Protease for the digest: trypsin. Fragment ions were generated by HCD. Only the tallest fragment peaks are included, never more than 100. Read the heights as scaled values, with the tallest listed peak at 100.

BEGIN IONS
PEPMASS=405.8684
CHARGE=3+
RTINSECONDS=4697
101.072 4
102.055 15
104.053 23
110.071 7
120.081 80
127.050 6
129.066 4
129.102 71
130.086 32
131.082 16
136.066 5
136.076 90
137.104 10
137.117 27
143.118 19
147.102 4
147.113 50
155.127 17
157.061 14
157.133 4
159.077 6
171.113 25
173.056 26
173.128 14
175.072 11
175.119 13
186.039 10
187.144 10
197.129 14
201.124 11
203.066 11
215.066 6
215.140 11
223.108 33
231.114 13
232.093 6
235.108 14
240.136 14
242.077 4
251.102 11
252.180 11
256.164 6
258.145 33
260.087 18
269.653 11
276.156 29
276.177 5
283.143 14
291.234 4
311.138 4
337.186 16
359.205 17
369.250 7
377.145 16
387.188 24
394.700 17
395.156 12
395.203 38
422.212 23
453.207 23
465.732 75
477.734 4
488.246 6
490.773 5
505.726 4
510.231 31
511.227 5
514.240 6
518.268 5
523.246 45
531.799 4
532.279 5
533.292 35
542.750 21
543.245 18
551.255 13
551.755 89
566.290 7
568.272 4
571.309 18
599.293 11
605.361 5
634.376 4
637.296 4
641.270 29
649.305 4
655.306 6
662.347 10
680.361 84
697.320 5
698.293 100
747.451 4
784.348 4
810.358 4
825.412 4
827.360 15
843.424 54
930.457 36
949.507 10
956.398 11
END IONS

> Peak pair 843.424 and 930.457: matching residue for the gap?
Gap: 87.033 | Match: serine (S) | Residue mass: 87.032

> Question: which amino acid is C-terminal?
Lysine, i.e. K.

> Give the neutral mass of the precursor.
A neutral mass of 1214.583 Da follows from (m/z − 1.00728) × 3.

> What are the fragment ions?
* 147.113 = y1+
* 276.156 = y2+
* 533.292 = y4+
* 680.361 = y5+
* 843.424 = y6+
* 422.212 = y6++
* 930.457 = y7+
* 465.732 = y7++
* 523.246 = y8++
* 551.755 = y9++
* 171.113 = b2+
* 129.102 = y1-H2O+
* 130.086 = y1-NH3+
* 387.188 = y3-H2O+
* 662.347 = y5-H2O+
* 825.412 = y6-H2O+
* 514.240 = y8-H2O++
* 542.750 = y9-H2O++
* 543.245 = y9-NH3++
* 143.118 = a2+
* 258.145 = a3+
* 173.056 = GN[Deamidated] internal
* 175.072 = N[Deamidated]S-CO internal
* 203.066 = N[Deamidated]S internal
* 223.108 = SY-CO internal
* 242.077 = GN[Deamidated]S-H2O internal
* 251.102 = SY internal
* 260.087 = GN[Deamidated]S internal
* 283.143 = YF-CO internal
* 311.138 = YF internal
* 568.272 = YFKE internal
* 102.055 = imm E
* 120.081 = imm F
* 136.076 = imm Y

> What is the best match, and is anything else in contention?
1. IGN[Deamidated]SYFKEEK, probability 99%

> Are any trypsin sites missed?
1 missed, following K7.

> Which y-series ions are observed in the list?
y1, y2, y4, y5, y6, y7, y8 and y9.

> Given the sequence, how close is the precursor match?
The error is +1.2 ppm relative to the theoretical m/z of 405.8679.